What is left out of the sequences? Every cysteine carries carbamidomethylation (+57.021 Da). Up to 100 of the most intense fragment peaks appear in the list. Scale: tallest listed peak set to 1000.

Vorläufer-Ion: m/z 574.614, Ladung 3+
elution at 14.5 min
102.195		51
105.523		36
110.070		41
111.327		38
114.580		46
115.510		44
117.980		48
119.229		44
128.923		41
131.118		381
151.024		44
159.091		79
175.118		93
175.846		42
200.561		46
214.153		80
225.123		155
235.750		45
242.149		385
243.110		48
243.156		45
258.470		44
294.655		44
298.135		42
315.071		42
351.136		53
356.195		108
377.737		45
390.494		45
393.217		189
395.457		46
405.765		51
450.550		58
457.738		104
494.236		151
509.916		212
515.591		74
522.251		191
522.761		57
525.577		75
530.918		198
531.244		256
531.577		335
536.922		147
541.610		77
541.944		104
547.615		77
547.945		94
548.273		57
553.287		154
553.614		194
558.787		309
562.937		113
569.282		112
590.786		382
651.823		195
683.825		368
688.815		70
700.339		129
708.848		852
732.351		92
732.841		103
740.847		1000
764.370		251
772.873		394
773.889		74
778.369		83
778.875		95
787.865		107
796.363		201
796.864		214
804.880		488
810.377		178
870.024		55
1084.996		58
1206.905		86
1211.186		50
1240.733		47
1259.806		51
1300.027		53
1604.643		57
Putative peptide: IQNWHEEHRGM(+15.99)LR, very high
Modifications: oxidation on M11; Elemental formula: C73H112N26O21S; Matched intensity: 54%; Bond coverage: 8 of 12; Taxon: Homo sapiens; Measured neutral mass: 1720.820 Da; Order not fixed by the main ion series: H8-L12
Fragment annotation:
mz,ion
110.070,immonium H
159.091,immonium W
175.118,y1+
214.153,a2+
225.123,b2-NH3+
242.149,b2+
356.195,b3+
393.217,y6++
457.738,y7++
494.236,y11+++
522.251,y8++
536.922,y12+++
558.787,y9-CH4SO++
590.786,y9++
651.823,y10-CH4SO++
683.825,y10++
708.848,y11-CH4SO++
740.847,y11++
772.873,y12-CH4SO++
796.363,y12-NH3++
796.864,y12-NH3++ isotope
804.880,y12++

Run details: The sample derives from Homo sapiens. Protease used: trypsin. Spectra were acquired by HCD fragmentation.